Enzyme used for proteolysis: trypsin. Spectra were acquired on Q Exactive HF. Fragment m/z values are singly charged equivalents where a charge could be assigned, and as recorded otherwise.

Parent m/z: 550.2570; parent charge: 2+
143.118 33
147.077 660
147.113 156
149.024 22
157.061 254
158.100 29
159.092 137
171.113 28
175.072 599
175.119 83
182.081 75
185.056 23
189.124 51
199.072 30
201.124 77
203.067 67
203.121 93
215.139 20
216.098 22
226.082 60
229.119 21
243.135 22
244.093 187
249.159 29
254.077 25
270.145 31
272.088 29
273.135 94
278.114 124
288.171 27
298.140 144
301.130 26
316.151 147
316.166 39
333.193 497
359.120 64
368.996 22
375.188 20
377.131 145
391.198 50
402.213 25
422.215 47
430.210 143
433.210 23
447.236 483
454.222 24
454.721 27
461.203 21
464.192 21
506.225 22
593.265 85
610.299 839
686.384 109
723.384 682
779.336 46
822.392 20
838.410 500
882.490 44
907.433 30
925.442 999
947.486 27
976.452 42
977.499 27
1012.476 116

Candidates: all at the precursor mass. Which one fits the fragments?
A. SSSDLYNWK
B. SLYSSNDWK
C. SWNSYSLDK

A, sequence SSSDLYNWK.

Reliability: 99%
Matched peaks: {"y7": 925.442, "y4": 610.299, "y5": 723.384, "a2": 147.077, "b2": 175.072, "y6": 838.410, "y2": 333.193, "y3": 447.236, "b2-H2O": 157.061, "b3-H2O": 244.093, "y1": 147.113, "SDL internal": 316.151, "b4": 377.131, "SDL-H2O internal": 298.140, "y3-NH3": 430.210, "imm W": 159.092, "YN internal": 278.114, "y8": 1012.476, "NW-CO internal": 273.135, "DL-CO internal": 201.124, "SD internal": 203.067, "b4-H2O": 359.120, "LYN internal": 391.198, "y2-NH3": 316.166, "y7-H2O": 907.433, "y7-H2O 2+ isotope": 454.721, "NW internal": 301.130, "y7-H2O 2+": 454.222, "SD-H2O internal": 185.056, "DLYN internal": 506.225, "YNW internal": 464.192, "DL internal": 229.119}